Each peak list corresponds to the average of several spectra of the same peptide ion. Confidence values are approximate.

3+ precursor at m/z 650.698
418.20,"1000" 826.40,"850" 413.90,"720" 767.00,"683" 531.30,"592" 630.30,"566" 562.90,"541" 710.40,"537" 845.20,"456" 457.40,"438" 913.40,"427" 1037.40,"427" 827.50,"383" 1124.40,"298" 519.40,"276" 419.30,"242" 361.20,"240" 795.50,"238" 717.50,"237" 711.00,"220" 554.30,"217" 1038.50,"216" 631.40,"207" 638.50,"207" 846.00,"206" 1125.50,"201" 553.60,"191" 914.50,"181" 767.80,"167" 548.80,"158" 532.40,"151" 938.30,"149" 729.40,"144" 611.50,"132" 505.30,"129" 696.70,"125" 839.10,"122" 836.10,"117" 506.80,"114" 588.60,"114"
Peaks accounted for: 361.20 y(3) | 418.20 y(4) | 531.30 y(5) | 630.30 y(6) | 729.40 y(7) | 826.40 y(8) | 413.90 y(8)^2+ | 913.40 y(9) | 457.40 y(9)^2+ | 506.80 y(10)^2+ | 845.20 y(16)^2+ | 938.30 b(8) | 1037.40 b(9) | 519.40 b(9)^2+ | 1124.40 b(10) | 562.90 b(10)^2+ | 611.50 b(11)^2+ | 710.40 b(13)^2+ | 767.00 b(14)^2+ | 795.50 b(15)^2+ | 839.10 b(16)^2+ | 836.10 y(16)-H2O^2+ | 419.30 y(4) isotope | 532.40 y(5) isotope | 631.40 y(6) isotope | 827.50 y(8) isotope | 914.50 y(9) isotope | 1038.50 b(9) isotope
Peptide matches:
  FNPSHLEIVSPVVIGSVR (99%)
Mods: none
Intensity explained: 83%
Cleavages seen: 10 of 17
From protein: 2-oxoglutarate dehydrogenase E1 component (sucA, P0AFG3)
Protein positions: 318-335
Organism: Escherichia coli
Order not fixed by the main ion series: F1-N2, P3-I8, V17-R18

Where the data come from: Source species: Escherichia coli. Fragmentation used: CID. Low-resolution MS/MS; allow 0.5 m/z on fragment masses.